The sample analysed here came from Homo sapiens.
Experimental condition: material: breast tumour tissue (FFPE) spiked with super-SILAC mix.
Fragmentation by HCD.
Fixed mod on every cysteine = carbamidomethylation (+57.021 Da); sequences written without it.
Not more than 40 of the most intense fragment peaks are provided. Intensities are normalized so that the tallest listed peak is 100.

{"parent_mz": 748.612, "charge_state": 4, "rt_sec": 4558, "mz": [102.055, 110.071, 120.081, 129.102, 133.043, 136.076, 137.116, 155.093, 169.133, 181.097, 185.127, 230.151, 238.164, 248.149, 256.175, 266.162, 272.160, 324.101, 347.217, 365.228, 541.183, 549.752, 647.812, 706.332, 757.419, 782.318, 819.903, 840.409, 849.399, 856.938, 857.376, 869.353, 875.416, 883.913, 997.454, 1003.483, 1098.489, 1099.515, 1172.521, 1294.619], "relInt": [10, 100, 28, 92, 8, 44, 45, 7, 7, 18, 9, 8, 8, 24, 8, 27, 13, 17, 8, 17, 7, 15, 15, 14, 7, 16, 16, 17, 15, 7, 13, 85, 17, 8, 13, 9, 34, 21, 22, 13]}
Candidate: HKVYACEVTHQGLSSPVTKSFNRGEC
Posterior probability: 0.90
Mods: only the fixed ones
Chemical formula: C127H199N39O41S2
Monoisotopic mass: 2990.4127 Da
Cleavages seen: 9 of 25
Annotation:
immonium E 102.055
immonium H 110.071
immonium F 120.081
immonium C(cam) 133.043
immonium Y 136.076
internal TK 230.151
a2 238.164
b2-H2O 248.149
b2 266.162
b3-H2O 347.217
b3 365.228
y9²⁺ 549.752
y11²⁺ 647.812
y6 782.318
y15²⁺ 819.903
b15-H2O²⁺ 840.409
b15²⁺ 849.399
y7 869.353
y16-NH3²⁺ 875.416
y16²⁺ 883.913
y8 997.454
y9 1098.489
y11 1294.619